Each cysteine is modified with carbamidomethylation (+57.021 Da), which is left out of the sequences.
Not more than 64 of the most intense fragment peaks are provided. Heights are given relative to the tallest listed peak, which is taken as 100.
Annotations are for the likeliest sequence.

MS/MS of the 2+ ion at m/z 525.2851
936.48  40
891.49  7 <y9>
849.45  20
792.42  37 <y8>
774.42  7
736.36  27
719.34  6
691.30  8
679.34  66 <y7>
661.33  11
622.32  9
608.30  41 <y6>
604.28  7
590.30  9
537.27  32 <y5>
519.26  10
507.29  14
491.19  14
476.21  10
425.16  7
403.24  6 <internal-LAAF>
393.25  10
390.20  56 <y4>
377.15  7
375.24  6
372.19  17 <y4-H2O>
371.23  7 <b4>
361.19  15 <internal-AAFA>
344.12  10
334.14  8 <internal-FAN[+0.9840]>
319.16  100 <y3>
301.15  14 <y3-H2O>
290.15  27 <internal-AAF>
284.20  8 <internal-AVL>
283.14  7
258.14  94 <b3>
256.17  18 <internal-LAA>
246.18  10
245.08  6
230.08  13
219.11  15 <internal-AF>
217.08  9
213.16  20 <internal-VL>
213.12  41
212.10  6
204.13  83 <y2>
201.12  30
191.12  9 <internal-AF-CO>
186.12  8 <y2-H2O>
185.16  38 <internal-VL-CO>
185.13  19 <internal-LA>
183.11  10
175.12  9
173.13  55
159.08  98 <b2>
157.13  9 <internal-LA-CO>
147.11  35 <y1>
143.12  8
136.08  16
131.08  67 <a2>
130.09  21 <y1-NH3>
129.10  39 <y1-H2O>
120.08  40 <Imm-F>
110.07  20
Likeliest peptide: SAVLAAFAN[+0.9840]GK
ID confidence: high, 99%
Calculated mass: 1048.5553 Da | Mass error: +0.3 ppm | Explained intensity: 69% | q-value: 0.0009 | Precursor neutral mass: 1048.556 Da | Order taken from the database: S1-A2

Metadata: The study's record names Spodoptera frugiperda and Trichoplusia ni. Sample conditions: strain: Sf21; material: cells; extract: tryptic peptides, high pH reversed-phase prefractionated; method: MaxQuant Andromeda peak list, HCD FTMS. Cleavage enzyme: trypsin. Multiply charged fragments may be listed at their singly charged m/z, since the data were charge-deconvoluted.